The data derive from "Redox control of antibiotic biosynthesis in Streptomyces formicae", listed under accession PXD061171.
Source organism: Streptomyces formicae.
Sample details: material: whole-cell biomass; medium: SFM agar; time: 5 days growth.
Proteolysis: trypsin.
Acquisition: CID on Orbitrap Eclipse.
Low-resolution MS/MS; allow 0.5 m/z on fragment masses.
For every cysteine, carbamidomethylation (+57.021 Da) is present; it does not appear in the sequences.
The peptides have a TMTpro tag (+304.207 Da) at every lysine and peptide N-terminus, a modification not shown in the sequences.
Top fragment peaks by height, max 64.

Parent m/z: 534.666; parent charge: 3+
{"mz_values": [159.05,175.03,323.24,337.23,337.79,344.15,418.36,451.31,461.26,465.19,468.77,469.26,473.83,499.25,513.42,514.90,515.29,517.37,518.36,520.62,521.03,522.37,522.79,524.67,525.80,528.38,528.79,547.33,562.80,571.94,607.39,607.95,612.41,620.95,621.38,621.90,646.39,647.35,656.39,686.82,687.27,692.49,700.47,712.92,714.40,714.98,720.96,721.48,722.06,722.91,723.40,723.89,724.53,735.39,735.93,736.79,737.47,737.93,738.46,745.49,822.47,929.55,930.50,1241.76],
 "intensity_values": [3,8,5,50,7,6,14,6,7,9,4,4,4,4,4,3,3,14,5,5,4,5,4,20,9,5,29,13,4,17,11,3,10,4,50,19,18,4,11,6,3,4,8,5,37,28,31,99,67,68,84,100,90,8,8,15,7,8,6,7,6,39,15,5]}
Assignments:
ion	m/z
y1 +R	175.03
y4 +SVW	547.33
y5 +V	646.39
y6 +V	745.49
y8 +PS	929.55
y8(2+)	465.19
b1 +I	418.36
b2 +V	517.37
b3(2+) +R	337.23
b7(2+)	528.38
b8(2+) +S	571.94
b9 +V	1241.76
b9(2+)	621.38
b10(2+) +W	714.40
y2-17	344.15
b3-17	656.39
b9-18(2+)	612.41
immonium W	159.05
b2 M+1	518.36
y5 M+1	647.35
y8 M+1	930.50
Leading candidate: IVRPSVVSVWR - 99%
PTMs: only the fixed ones | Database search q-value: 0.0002 | Protein: Phosphatase (KY5_4167, A0A291QCK8) | Location: 681-691 | Organism: Streptomyces formicae | Order not fixed by the main ion series: P4-S5